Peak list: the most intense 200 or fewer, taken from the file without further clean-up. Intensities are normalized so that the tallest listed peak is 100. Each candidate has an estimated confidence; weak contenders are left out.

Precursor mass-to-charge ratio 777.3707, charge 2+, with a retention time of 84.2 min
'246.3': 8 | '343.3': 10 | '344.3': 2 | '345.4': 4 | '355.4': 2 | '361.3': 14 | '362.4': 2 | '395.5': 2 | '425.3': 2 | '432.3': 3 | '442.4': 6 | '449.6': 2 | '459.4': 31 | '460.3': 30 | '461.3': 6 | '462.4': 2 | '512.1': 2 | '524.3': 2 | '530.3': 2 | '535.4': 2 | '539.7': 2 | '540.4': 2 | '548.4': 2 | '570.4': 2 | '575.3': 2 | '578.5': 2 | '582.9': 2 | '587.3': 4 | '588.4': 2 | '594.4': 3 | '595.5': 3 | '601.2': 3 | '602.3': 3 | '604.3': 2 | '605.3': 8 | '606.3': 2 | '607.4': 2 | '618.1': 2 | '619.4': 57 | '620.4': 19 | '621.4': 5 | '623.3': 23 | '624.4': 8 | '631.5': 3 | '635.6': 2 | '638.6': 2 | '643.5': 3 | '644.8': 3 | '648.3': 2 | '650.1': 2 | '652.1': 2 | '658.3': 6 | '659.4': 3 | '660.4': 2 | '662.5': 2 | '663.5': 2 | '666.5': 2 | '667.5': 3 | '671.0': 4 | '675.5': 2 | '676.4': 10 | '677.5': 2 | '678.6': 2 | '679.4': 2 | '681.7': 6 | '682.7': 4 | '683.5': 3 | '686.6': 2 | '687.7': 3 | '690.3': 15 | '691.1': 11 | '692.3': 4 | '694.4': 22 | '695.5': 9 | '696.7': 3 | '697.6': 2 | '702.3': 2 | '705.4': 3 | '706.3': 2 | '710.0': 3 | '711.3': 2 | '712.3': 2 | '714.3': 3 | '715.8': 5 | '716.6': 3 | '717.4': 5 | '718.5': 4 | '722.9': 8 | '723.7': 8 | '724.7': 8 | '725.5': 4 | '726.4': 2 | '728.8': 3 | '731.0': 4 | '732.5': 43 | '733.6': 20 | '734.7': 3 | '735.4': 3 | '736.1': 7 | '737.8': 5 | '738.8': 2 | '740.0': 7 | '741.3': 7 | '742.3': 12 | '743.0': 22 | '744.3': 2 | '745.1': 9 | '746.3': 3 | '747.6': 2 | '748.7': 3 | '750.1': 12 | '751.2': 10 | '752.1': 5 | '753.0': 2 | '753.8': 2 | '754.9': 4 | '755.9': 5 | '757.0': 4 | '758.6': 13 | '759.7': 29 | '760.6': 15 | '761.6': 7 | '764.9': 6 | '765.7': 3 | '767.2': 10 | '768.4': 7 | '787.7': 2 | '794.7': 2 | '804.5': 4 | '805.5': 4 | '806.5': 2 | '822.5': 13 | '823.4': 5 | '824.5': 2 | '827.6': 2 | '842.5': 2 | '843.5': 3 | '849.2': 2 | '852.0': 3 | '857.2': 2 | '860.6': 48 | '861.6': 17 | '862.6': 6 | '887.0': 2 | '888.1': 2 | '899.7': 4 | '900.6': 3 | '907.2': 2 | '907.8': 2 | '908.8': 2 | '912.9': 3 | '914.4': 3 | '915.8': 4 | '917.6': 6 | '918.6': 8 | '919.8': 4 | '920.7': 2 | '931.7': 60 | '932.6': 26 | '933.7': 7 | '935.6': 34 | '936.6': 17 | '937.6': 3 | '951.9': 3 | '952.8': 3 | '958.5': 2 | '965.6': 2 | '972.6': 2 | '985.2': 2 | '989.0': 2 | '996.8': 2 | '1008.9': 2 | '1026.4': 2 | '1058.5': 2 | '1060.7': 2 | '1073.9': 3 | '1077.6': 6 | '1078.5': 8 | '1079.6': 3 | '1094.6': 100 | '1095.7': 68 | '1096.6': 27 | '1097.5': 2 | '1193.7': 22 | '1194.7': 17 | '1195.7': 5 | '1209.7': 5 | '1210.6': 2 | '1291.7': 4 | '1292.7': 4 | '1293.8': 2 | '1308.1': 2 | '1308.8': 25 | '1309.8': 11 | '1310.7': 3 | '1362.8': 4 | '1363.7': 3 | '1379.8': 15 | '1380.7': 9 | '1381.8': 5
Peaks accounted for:
mz,ion
246.3,y2
345.4,y3
459.4,y4
619.4,y5
732.5,y6
860.6,y7
931.7,y8
1094.6,y9
1193.7,y10
361.3,b3
623.3,b5
694.4,b6
822.5,b7
935.6,b8
1209.7,b10
1308.8,b11
843.5,y7-NH3
343.3,b3-H2O
605.3,b5-H2O
676.4,b6-H2O
804.5,b7-H2O
805.5,b7-NH3
917.6,b8-H2O
918.6,b8-NH3
1078.5,b9-NH3
1291.7,b11-NH3
432.3,a4
1379.8,y11 or b12
362.4,b3 13C
606.3,b5-H2O 13C
620.4,y5 13C
624.4,b5 13C
677.5,b6-H2O 13C
695.5,b6 13C
733.6,y6 13C
806.5,b7-NH3 13C
823.4,b7 13C
861.6,y7 13C
919.8,b8-NH3 13C
932.6,y8 13C
936.6,b8 13C
1079.6,b9-NH3 13C
1194.7,y10 13C
1210.6,b10 13C
1309.8,b11 13C
Peptide matches: {"SSE(+57.02)VYAQLC(+57.02)NVAR": 0.60, "(+57.02)-SSEVYAQLC(+57.02)NVAR": 0.25}
Protein match: Latent-transforming growth factor beta-binding protein 2 (LTBP2, Q14767)
Residues: 1628-1640
Species: Homo sapiens

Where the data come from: Sample organism: Homo sapiens. The sample: material: carotid atherosclerotic plaque tissue; clinical group: carotid atherosclerosis; method: SDS-PAGE in-gel tryptic digest, label-free LC-MS/MS; fraction: gel band 1. The proteins had been digested by trypsin. Fragmentation technique: CID. Fragment masses are of low resolution, good to about 0.5 m/z.